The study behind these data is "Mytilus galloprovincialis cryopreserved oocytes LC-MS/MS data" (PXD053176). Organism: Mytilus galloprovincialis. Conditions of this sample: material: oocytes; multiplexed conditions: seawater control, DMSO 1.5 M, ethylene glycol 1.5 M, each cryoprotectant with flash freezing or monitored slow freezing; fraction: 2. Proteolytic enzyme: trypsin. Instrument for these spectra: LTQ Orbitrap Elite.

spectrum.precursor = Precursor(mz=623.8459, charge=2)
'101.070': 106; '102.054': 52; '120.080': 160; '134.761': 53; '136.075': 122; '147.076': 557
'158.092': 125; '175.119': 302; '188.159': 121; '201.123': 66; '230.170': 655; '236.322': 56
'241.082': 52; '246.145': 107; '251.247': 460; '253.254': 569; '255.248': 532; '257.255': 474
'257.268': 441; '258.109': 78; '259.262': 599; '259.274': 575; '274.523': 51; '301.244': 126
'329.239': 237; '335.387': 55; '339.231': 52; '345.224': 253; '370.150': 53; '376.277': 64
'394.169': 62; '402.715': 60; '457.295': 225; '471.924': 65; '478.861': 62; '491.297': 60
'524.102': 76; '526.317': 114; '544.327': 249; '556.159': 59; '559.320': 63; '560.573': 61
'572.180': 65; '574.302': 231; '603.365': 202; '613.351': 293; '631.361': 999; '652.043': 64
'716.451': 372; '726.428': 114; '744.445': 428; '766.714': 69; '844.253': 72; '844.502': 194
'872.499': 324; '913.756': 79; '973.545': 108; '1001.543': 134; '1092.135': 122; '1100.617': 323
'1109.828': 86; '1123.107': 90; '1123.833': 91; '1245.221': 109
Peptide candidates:
1. (+229.16)-VQSSLQEVQ | secure, 99%
PTMs: a TMT 6/10/11-plex tag on the N-terminus | Share of listed intensity explained: 46% | Cleavages seen: 8 of 8 | From protein: Vitellogenin (MGAL_10B083961, A0A8B6F3S5) | Location: 1467-1475 | Residues whose order the peaks leave open: none
Fragment assignments: 631.361 b4; 230.170 cleaved tag; 147.076 y1; 744.445 b5; 716.451 a5; 872.499 b6; 1100.617 b8; 613.351 b4-H2O; 544.327 b3; 329.239 b1; 457.295 b2; 603.365 a4; 844.502 a6; 1001.543 b7; 301.244 a1; 526.317 b3-H2O; 726.428 b5-H2O; 973.545 a7; 246.145 y2; 101.070 immonium Q; 102.054 immonium E